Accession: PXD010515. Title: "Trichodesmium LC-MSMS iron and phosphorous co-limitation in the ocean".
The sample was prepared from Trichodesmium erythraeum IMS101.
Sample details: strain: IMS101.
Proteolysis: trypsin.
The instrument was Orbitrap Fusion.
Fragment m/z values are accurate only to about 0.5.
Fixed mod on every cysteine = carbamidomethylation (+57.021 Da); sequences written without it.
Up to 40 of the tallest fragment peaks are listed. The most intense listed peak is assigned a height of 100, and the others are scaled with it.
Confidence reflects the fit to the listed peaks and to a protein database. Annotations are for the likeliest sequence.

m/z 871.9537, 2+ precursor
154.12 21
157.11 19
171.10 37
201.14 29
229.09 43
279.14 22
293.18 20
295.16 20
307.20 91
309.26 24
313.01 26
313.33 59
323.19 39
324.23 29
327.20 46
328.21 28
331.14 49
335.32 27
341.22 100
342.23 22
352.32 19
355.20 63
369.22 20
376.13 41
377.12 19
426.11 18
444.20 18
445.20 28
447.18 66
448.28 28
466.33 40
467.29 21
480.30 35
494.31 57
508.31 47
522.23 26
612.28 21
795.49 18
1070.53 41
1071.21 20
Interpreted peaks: y3 331.14, y4 445.20, y9 1070.53, b2 229.09, b3 376.13, b4 447.18, a2 201.14
Candidate: DLFALLSDFYLNPSK
P(correct): 0.90
Modified residues: none | Elemental formula: C83H123N17O24 | Calculated mass: 1741.8927 Da | Explained intensity: 21% | Backbone bonds with an ion: 6 of 14 | Taxon: Trichodesmium erythraeum